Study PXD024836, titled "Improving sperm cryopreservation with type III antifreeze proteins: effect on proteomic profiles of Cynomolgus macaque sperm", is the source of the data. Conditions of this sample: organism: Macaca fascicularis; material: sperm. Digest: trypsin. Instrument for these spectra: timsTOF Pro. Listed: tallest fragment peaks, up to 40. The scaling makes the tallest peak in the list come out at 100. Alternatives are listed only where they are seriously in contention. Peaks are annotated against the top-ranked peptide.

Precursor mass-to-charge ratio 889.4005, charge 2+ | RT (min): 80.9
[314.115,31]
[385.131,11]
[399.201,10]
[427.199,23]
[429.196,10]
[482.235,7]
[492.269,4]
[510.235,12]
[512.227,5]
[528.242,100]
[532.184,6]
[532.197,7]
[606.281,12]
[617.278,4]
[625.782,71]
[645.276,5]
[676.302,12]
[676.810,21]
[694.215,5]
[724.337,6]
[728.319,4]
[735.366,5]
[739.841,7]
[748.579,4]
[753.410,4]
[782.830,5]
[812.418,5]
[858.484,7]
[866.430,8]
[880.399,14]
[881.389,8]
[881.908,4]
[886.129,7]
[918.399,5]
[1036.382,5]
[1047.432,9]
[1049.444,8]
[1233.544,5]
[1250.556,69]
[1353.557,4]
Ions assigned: 606.281 (y5); 866.430 (y7); 1250.556 (y11); 625.782 (y11++); 676.302 (y12++); 314.115 (b3); 427.199 (b4); 528.242 (b5); 482.235 (y8-H2O++); 1233.544 (y11-NH3); 617.278 (y11-NH3++); 724.337 (y13-NH3++); 510.235 (b5-H2O); 399.201 (a4); 880.399 (precursor-H2O++); 385.131 (internal PGDD); 532.197 (internal PGDDF); 645.276 (internal PGDDFL)
Peptide call: C(pyrocam)GILTPGDDFLC(cam)LEGK
Certainty: toss-up
Competing matches: none found
Measured neutral mass: 1776.786 Da